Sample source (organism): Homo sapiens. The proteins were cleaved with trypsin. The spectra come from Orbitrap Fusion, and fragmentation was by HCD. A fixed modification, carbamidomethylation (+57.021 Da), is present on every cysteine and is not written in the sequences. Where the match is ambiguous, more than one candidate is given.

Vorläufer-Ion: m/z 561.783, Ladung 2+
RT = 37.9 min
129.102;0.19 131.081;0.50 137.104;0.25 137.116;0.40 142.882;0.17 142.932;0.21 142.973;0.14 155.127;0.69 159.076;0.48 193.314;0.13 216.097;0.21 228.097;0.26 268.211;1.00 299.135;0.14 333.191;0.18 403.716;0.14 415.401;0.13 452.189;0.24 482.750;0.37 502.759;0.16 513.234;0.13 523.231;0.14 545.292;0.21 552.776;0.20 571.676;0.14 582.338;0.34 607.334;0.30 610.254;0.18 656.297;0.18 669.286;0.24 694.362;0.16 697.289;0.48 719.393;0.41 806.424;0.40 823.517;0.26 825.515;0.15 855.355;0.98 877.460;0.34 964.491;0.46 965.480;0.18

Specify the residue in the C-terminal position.
Residue: lysine (K).

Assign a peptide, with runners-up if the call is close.
SASASHQADIK(+8) [0.99]

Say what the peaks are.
[(155.127, "y1"), (268.211, "y2"), (582.338, "y5"), (719.393, "y6"), (806.424, "y7"), (403.716, "y7++"), (877.460, "y8"), (964.491, "y9"), (482.750, "y9++"), (159.076, "b2"), (855.355, "b9"), (137.116, "y1-H2O"), (228.097, "b3-H2O"), (299.135, "b4-H2O"), (131.081, "a2"), (552.776, "p-H2O++"), (452.189, "int HQAD")]